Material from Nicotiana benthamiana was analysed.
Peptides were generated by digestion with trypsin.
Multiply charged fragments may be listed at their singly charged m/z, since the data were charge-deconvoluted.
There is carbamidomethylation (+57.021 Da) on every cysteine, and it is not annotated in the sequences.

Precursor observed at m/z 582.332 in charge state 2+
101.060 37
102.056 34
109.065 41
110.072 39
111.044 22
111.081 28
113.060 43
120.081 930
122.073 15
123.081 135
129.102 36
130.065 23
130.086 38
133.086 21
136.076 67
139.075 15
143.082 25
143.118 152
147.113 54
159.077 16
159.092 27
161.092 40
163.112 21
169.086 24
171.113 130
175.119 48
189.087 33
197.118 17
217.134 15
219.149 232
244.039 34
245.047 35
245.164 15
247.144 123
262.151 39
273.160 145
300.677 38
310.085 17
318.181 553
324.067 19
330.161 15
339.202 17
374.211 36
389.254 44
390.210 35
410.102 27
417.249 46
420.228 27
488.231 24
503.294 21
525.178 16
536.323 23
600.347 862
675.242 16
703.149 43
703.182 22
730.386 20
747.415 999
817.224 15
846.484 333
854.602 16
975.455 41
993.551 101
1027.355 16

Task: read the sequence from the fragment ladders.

Precursor at m/z 582.332 and 2+, hence neutral mass 1162.649 Da.

Series: y; read from: C-terminus; start: water plus a proton (19.018):
y1 175.119: +156.101 = R
y2 262.151: +87.032 = S
y3 390.210: +128.059 = Q
y4 503.294: +113.084 = L/I
y5 600.347: +97.053 = P
y6 747.415: +147.068 = F
y7 846.484: +99.069 = V
y8 993.551: +147.067 = F
What is left from the last y ion to MH+: 170.11 = a mass that would fit A + V, or G + L/I

b series, read from the N-terminus, beginning at a proton (1.007):
b2 171.113: +170.106 = a mass that would fit A + V, or G + L/I
b3 318.181: +147.068 = F
b4 417.249: +99.068 = V

Reading, N- to C-terminus: [170.106 Da]FVFPLQSR (unresolved stretches are given as masses). L = Leu or Ile.

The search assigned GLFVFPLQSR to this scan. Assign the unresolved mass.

- GL: calculated 170.106, observed 170.106
Peptide mass: 1162.650 Da (calculated).

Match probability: 0.99
Annotation:
m/z 120.081: immonium F
m/z 143.118: a2
m/z 171.113: b2
m/z 175.119: y1
m/z 219.149: internal-FV-CO
m/z 247.144: internal-FV
m/z 262.151: y2
m/z 300.677: y5^2+
m/z 318.181: b3
m/z 339.202: internal-PLQ
m/z 374.211: y6^2+
m/z 389.254: a4
m/z 390.210: y3
m/z 417.249: b4
m/z 503.294: y4
m/z 600.347: y5
m/z 730.386: y6-NH3
m/z 747.415: y6
m/z 846.484: y7
m/z 993.551: y8